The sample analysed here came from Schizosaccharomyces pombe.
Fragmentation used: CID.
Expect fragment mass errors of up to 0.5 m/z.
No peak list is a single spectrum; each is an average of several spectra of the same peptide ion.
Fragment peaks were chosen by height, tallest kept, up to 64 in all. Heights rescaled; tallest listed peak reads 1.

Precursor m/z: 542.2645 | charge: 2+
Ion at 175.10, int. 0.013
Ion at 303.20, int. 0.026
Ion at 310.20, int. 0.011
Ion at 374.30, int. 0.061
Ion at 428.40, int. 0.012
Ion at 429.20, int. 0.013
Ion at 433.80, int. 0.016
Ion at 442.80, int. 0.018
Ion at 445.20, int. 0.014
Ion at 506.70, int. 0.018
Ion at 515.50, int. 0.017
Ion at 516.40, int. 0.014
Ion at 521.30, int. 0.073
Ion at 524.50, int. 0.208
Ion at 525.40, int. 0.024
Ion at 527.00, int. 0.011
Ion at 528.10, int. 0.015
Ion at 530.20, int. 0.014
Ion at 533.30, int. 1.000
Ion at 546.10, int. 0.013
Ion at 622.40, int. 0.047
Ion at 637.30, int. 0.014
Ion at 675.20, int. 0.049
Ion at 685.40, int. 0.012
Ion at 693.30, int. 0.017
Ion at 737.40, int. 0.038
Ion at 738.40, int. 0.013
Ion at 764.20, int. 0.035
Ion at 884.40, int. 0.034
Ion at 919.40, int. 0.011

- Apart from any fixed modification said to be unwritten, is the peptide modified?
  No modifications to list.

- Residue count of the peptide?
  9 amino acid residues.

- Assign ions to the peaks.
  533.30: prec-H2O++
521.30: y4+
374.30: y3+
622.40: y5+
737.40: y6+
764.20: b7-NH3+
884.40: y7+
303.20: y2+
175.10: y1+
738.40: y6+ 13C

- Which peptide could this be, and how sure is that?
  {"QAFDTFAQR": "99%"}

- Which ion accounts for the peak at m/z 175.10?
  The signal at m/z 175.10 is annotated y1+: the last residue (R), charge 1+.